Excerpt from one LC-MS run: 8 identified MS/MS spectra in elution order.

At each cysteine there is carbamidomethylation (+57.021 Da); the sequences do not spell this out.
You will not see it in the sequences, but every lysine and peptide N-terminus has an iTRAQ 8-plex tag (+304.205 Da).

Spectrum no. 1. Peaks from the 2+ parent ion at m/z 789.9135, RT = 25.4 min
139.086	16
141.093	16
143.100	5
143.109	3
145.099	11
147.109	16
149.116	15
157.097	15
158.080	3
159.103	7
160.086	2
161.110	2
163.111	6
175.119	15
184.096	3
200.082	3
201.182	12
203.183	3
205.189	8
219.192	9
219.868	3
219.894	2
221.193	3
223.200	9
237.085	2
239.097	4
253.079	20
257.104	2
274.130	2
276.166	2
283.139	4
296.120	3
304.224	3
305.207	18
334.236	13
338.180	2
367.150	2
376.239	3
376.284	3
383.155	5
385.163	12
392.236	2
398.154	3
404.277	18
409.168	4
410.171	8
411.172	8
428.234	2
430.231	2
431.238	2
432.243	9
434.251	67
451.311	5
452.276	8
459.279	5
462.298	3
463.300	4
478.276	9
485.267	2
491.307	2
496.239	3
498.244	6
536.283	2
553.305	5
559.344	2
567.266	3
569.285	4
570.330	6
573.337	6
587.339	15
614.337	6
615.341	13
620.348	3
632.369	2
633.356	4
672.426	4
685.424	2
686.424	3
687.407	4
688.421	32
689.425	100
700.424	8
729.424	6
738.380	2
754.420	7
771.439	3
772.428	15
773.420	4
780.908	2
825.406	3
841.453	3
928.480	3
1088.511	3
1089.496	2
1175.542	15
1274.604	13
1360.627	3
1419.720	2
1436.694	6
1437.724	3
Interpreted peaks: 175.119: y(1), 570.330: y(5), 754.420: y(7), 841.453: y(8), 928.480: y(9), 1088.511: y(10), 1175.542: y(11), 404.277: b(1), 491.307: b(2), 738.380: b(4), 825.406: b(5), 553.305: y(5)-NH3, 1274.604: b(10)-NH3, 376.284: a(1), 780.908: p-H2O 2+
Peptide call: VSCSSPSPGQLR
Estimated confidence: fairly high, 90%
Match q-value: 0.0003 | Protein match: Putative basement membrane-specific heparan sulfate proteoglycan core protein isoform X11 (C7M84_005268, A0A3R7SUV3)

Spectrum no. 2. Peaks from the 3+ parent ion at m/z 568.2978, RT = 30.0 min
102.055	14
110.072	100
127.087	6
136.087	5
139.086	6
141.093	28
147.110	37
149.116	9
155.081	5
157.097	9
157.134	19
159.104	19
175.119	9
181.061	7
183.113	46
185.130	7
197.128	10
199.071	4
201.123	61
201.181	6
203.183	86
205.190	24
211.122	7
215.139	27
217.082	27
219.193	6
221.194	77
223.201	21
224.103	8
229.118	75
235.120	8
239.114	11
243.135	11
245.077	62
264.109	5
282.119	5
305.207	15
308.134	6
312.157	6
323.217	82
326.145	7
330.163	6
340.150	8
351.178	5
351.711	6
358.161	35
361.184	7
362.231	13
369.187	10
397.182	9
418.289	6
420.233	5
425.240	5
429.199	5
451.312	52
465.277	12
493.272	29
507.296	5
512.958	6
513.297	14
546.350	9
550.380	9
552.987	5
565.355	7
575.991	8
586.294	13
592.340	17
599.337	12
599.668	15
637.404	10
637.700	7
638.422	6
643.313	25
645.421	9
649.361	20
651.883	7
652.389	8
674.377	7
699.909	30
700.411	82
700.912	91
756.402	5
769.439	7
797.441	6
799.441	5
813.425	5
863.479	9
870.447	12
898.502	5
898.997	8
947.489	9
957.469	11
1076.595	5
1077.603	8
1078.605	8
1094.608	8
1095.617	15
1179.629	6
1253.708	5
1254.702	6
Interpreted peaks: 175.119: y(1), 361.184: y(3), 586.294: y(5), 643.313: y(6), 756.402: y(7), 813.425: y(8), 870.447: y(9), 957.469: y(10), 362.231: b(1), 493.272: b(2), 592.340: b(3), 649.361: b(4), 947.489: b(8), 465.277: a(2), 102.055: Imm-E
Peptide call: GMVGPSGGLGPQGER
Estimated confidence: fairly high, 90%
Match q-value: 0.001

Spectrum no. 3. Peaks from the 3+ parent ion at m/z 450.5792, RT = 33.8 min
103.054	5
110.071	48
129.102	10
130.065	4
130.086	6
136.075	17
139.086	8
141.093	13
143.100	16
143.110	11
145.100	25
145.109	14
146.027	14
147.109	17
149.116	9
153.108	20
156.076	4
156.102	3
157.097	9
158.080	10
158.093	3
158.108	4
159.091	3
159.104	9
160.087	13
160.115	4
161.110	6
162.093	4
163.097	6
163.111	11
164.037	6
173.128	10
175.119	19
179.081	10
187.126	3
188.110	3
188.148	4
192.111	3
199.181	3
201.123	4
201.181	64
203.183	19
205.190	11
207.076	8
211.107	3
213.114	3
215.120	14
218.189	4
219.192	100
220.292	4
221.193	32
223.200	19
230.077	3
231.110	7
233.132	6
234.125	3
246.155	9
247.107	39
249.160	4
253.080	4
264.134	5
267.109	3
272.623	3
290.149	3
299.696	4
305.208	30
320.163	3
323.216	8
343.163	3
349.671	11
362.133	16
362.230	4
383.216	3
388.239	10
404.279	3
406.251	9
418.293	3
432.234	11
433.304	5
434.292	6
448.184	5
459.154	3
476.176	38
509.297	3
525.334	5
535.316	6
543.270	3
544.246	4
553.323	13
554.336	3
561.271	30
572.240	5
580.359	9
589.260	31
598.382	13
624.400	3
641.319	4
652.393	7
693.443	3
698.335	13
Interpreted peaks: 175.119: y(1), 246.155: y(2), 432.234: y(3), 561.271: y(4), 698.335: y(5), 349.671: y(5) 2+, 553.323: b(2), 652.393: b(3), 158.093: y(1)-NH3, 543.270: y(4)-H2O, 544.246: y(4)-NH3, 535.316: b(2)-H2O, 525.334: a(2), 624.400: a(3), 110.071: Imm-H, 159.091: Imm-W
Peptide call: TFVHEWAR
Estimated confidence: high, 99%
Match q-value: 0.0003 | Protein match: VWFA domain-containing protein (C7M84_015309, A0A423SR00)

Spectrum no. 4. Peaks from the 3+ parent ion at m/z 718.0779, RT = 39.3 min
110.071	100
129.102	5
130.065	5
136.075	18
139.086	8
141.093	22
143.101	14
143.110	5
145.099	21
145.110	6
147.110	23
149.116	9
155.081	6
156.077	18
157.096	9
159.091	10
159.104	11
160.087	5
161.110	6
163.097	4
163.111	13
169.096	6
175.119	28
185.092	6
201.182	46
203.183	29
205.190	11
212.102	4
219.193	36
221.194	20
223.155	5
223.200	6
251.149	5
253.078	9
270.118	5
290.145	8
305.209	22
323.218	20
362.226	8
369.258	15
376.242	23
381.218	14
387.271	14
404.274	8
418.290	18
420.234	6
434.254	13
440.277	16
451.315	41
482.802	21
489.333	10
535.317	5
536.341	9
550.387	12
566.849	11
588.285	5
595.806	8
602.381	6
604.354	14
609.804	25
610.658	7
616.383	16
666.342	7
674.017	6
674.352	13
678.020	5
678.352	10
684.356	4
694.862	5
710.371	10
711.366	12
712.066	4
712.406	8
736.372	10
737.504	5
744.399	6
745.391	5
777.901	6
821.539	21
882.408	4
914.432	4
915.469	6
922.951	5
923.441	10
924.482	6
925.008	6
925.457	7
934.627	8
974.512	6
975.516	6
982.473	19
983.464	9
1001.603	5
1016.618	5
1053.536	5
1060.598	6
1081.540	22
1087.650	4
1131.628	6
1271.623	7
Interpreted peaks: 451.315: y(1), 550.387: y(2), 821.539: y(5), 934.627: y(6), 536.341: y(7) 2+, 434.254: b(1), 710.371: b(3), 925.457: b(5), 982.473: b(6), 1081.540: b(7), 609.804: b(8) 2+, 666.342: b(9) 2+, 694.862: b(10) 2+, 745.391: b(11) 2+, 736.372: b(11)-H2O 2+, 712.066: p-H2O 3+, 712.406: p-NH3 3+, 110.071: Imm-H
Peptide call: EFESQGVHLGTIVK
Estimated confidence: high, 99%
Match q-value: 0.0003

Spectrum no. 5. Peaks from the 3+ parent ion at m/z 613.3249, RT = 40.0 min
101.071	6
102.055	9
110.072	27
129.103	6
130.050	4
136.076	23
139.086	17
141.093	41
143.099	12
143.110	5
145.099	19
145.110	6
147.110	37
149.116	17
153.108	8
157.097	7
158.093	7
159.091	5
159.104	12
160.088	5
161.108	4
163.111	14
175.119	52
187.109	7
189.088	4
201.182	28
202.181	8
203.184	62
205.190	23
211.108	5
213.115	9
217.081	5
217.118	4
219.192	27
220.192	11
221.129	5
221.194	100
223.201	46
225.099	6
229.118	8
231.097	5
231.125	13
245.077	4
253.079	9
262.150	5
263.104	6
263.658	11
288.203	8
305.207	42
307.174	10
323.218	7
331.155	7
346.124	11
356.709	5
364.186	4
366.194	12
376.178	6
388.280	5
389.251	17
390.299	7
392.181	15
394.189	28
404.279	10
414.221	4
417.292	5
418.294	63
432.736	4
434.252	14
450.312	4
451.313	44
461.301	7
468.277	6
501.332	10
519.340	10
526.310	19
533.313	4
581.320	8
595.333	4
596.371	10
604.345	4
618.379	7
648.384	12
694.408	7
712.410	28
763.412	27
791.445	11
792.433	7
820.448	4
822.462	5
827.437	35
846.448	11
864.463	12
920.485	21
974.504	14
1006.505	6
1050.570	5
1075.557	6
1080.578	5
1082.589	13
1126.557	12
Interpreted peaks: 175.119: y(1), 288.203: y(2), 389.251: y(3), 526.310: y(4), 263.658: y(4) 2+, 307.174: y(5) 2+, 712.410: y(6), 356.709: y(6) 2+, 827.437: y(7), 414.221: y(7) 2+, 974.504: y(8), 1075.557: y(9), 418.294: b(1), 519.340: b(2), 648.384: b(3), 763.412: b(4), 864.463: b(5), 1126.557: b(7), 158.093: y(1)-NH3, 595.333: y(5)-H2O, 501.332: b(2)-H2O, 846.448: b(5)-H2O, 390.299: a(1), 346.124: TED internal, 102.055: Imm-E, 110.072: Imm-H
Peptide call: ITEDTFDVSHTLR
Estimated confidence: high, 99%
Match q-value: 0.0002 | Protein match: Uncharacterized protein (C7M84_001278, A0A423TU55)

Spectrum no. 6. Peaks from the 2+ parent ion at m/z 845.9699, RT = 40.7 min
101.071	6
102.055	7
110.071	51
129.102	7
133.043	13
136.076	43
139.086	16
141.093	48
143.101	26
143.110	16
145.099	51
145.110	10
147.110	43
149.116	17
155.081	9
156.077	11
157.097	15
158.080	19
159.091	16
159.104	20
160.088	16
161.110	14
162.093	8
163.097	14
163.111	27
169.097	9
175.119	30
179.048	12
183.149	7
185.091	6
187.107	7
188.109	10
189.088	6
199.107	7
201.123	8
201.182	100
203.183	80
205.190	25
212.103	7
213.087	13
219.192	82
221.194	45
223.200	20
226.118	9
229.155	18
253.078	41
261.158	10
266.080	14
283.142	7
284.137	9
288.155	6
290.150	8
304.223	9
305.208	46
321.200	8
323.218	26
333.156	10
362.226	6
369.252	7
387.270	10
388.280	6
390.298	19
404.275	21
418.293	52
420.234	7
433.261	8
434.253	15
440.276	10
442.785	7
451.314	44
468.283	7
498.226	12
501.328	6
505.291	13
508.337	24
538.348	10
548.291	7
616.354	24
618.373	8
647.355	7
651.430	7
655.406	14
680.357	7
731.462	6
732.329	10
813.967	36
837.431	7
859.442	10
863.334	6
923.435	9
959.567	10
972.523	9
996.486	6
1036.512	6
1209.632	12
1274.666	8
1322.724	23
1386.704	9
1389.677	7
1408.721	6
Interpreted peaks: 451.314: y(1), 508.337: y(2), 655.406: y(3), 418.293: b(1), 680.357: b(3), 923.435: b(5), 1036.512: b(6), 433.261: y(5)-NH3 2+, 1209.632: y(8)-CH4SO, 501.328: b(2)-CH4SO, 616.354: b(3)-CH4SO, 859.442: b(5)-CH4SO, 972.523: b(6)-CH4SO, 390.298: a(1), 813.967: p-CH4SO 2+, 837.431: p-NH3 2+, 102.055: Imm-E, 305.208: whole tag
Peptide call: IM(+15.99)DENLFGK
Estimated confidence: fairly high, 90%
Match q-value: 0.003 | Protein match: Putative hemocytin (C7M84_019118, A0A3R7P7D5)

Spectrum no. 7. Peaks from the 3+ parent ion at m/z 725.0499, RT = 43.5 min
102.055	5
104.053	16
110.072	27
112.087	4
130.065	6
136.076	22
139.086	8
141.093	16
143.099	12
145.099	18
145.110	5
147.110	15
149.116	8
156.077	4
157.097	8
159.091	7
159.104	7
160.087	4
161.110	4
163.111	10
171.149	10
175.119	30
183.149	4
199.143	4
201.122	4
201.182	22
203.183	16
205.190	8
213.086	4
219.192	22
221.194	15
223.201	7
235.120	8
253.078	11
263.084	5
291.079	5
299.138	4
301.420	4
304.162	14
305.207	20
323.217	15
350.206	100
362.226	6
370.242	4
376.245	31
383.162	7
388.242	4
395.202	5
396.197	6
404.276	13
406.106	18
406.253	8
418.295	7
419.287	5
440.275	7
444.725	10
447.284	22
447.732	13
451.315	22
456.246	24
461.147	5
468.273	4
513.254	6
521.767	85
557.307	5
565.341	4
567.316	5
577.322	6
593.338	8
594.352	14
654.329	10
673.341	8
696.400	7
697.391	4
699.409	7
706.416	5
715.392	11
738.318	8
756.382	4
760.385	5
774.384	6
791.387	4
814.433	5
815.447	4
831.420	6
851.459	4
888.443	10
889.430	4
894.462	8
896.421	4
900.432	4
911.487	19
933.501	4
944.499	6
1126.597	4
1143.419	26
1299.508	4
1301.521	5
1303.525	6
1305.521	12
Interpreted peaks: 175.119: y(1), 654.329: y(5), 791.387: y(6), 396.197: y(6) 2+, 888.443: y(7), 444.725: y(7) 2+, 468.273: b(1), 760.385: b(3), 831.420: b(4), 944.499: b(5), 440.275: a(1), 102.055: Imm-E, 110.072: Imm-H, 112.087: Imm-R-NH3, 136.076: Imm-Y
Peptide call: YYEAILLDPHHDNIR
Estimated confidence: fairly high, 90%
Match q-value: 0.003 | Protein match: Ribosomal protein L15 (C7M84_003377, A0A423TN92)

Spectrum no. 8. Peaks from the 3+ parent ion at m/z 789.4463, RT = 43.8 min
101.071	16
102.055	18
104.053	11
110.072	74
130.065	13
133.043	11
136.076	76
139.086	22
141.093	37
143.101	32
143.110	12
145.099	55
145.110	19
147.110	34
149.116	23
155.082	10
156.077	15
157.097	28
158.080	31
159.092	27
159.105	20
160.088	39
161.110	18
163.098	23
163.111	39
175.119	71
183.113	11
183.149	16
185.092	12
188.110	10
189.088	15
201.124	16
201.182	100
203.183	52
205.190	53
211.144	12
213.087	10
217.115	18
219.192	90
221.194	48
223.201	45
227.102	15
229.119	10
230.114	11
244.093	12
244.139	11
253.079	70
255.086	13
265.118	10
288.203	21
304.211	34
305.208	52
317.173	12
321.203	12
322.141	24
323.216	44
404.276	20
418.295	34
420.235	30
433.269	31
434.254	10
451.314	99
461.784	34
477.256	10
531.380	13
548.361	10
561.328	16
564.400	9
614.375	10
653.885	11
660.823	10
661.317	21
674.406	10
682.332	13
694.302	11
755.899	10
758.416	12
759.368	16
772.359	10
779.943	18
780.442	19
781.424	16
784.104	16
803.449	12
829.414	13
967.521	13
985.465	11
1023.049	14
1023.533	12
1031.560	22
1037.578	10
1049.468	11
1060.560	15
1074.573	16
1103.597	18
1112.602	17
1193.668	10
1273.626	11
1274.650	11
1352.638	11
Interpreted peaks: 451.314: y(1), 304.211: y(2) 2+, 461.784: y(5) 2+, 1037.578: y(6), 1193.668: y(8), 653.885: y(9) 2+, 967.521: y(14) 2+, 433.269: b(1), 561.328: b(2), 674.406: b(3), 803.449: b(4), 1060.560: b(6), 101.071: Imm-Q, 102.055: Imm-E, 305.208: whole tag
Peptide call: QQLEQELGVDLSDRK
Estimated confidence: fairly high, 90%
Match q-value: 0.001 | Protein match: Activation factor subunit spp27 (C7M84_007448, A0A423TC50)

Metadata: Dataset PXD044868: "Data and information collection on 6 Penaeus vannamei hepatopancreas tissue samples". Sample species: Penaeus vannamei. Sample conditions: material: hepatopancreas; treatment: white spot syndrome virus infection; time: 12 h post infection. Digestion was done with trypsin. Instrument = Q Exactive HF.